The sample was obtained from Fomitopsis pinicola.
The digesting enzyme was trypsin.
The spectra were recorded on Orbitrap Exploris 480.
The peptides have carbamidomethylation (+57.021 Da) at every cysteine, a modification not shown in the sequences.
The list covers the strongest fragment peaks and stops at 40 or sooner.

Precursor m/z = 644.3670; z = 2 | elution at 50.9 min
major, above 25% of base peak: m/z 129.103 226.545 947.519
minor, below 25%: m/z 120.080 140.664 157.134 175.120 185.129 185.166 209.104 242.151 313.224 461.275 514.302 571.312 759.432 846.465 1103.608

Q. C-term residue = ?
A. R = arginine.

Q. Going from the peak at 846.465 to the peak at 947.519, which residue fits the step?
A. Measured gap 101.054 versus residue mass 101.048: a match to threonine (T).

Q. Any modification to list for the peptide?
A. Modifications to report: none.

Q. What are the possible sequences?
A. AIGVTSTVLAAER 99%

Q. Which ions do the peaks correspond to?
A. 175.120 = y1; 759.432 = y7; 846.465 = y8; 947.519 = y9; 1103.608 = y11; 185.129 = b2; 242.151 = b3; 157.134 = a2

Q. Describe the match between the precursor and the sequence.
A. The error is 0.0 ppm relative to the theoretical m/z of 644.3670.

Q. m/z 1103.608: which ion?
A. mz=1103.608; ion=y11; description=the last 11 residues (GVTSTVLAAER), charge 1+